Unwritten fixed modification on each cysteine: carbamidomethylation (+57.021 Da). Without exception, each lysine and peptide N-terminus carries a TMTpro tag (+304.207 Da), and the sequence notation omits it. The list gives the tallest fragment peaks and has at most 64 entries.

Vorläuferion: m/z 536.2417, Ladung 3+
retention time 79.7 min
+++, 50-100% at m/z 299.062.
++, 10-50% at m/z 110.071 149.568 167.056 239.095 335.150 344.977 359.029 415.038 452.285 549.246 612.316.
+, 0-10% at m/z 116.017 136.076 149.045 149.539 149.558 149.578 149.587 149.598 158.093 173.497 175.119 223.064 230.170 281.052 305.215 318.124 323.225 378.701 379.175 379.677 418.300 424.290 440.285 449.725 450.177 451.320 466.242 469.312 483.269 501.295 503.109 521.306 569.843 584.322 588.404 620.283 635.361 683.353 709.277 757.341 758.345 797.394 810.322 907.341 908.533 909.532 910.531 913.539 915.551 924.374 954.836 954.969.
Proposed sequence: FCANTCVDCR
Estimated confidence: confident, 99%
Modified residues: only the fixed ones
Calculated monoisotopic mass: 1605.7023 Da
Precursor error: +0.6 ppm
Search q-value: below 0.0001
Source protein: Four and a half LIM domains protein 1 (Fhl1, P97447)
Measured neutral mass: 1605.703 Da
Assigned peaks:
y1-NH3: 158.09
y1: 175.12
whole tag: 305.22
y2-NH3: 318.12
y2: 335.15
a1: 424.29
y3: 450.18
b1: 452.29
y4: 549.25
a2: 584.32
b2: 612.32
b3: 683.35
y5: 709.28
b4: 797.39
y6: 810.32
y7-NH3: 907.34
y7: 924.37

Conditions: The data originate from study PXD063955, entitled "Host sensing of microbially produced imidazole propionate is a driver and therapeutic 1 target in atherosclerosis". The sample was taken from Mus musculus. Proteins were digested with trypsin. Instrument: Orbitrap Fusion (fragmentation by HCD).